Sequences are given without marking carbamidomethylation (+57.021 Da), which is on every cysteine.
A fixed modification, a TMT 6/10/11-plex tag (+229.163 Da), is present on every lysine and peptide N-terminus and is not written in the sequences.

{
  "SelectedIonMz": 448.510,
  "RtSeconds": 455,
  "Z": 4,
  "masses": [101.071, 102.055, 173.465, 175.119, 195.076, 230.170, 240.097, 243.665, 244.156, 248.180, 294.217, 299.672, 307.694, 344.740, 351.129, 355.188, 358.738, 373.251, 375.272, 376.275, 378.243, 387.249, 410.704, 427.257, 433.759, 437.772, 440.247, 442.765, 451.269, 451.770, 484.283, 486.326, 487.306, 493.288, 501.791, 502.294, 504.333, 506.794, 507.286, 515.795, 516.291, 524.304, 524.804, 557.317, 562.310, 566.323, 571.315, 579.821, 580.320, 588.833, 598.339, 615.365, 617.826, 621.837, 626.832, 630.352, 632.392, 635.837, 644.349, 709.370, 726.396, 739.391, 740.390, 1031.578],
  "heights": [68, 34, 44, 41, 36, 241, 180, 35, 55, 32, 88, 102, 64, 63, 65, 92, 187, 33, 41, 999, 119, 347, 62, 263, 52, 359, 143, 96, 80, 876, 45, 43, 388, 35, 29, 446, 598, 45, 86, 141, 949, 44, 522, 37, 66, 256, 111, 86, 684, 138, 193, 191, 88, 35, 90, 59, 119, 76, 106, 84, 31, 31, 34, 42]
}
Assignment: KEGEEQQQK (99%)
Calculated mass: 1790.0143 Da
Matched intensity: 60%
Cleavages seen: 8 of 8
Protein: Uncharacterized protein (CTHT_0029880, G0S8H3)
Residues: 521-529
Taxon: Chaetomium thermophilum
Neutral mass: 1790.011 Da
Order not fixed by the main ion series: none
Peak identities: {"376.275": "y1", "516.291": "b5 2+", "451.770": "b4 2+", "580.320": "b6 2+", "504.333": "y2", "487.306": "y2-NH3", "387.249": "b3 2+", "230.170": "intact tag", "615.365": "y3-NH3", "358.738": "b2 2+", "378.243": "b3-H2O 2+", "632.392": "y3", "571.315": "b6-H2O 2+", "644.349": "b7 2+", "442.765": "b4-H2O 2+", "294.217": "b1 2+", "507.286": "b5-H2O 2+", "635.837": "b7-NH3 2+", "101.071": "immonium Q", "244.156": "y2-NH3 2+", "486.326": "y2-H2O", "1031.578": "b5", "102.055": "immonium E"}

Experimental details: This sample is of Thermochaetoides thermophila origin. The sample: strain: CGMCC 3.17990; material: mycelium; medium: CCM medium; time: 3 days growth; temperature: 30, 50 and 55 °C mixed in one TMT set; fraction: 6. Digestion enzyme: trypsin. Peptides were fragmented with HCD and the spectra were recorded on Q Exactive Plus.